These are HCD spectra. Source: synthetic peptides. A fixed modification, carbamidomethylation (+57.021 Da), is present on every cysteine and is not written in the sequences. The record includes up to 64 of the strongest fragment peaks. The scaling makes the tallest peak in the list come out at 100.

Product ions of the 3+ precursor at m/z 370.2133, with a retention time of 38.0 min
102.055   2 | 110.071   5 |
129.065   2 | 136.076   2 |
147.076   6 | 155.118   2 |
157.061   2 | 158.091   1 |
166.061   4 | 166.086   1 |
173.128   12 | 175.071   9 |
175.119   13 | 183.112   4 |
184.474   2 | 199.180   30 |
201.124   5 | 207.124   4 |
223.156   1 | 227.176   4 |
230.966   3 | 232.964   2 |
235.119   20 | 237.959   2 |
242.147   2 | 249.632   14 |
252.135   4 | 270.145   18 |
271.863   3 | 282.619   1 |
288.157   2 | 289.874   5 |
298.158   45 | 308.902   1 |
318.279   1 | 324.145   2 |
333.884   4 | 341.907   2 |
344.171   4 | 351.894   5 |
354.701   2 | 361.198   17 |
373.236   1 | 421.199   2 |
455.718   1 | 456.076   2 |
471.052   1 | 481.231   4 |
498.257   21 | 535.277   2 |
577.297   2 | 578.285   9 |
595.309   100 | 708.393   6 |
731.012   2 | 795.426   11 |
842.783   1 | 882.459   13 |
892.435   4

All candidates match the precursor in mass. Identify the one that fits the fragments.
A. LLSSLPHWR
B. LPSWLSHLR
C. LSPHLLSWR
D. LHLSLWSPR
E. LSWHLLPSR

A, i.e. LLSSLPHWR.

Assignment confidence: 99%
Peak labels:
110.071	immonium H
147.076	SS-CO internal
157.061	SS-H2O internal
158.091	y1-NH3
173.128	LS-CO internal
175.071	SS internal
175.119	y1
183.112	LS-H2O internal
199.180	a2
201.124	LS internal
207.124	PH-CO internal
227.176	b2
235.119	PH internal
249.632	y3++
270.145	LSS-H2O internal
288.157	LSS internal
298.158	y4++
324.145	HW internal
344.171	y2-NH3
354.701	y5++
361.198	y2
421.199	PHW internal
481.231	y3-NH3
498.257	y3
577.297	y4-H2O
578.285	y4-NH3
595.309	y4
708.393	y5
795.426	y6
882.459	y7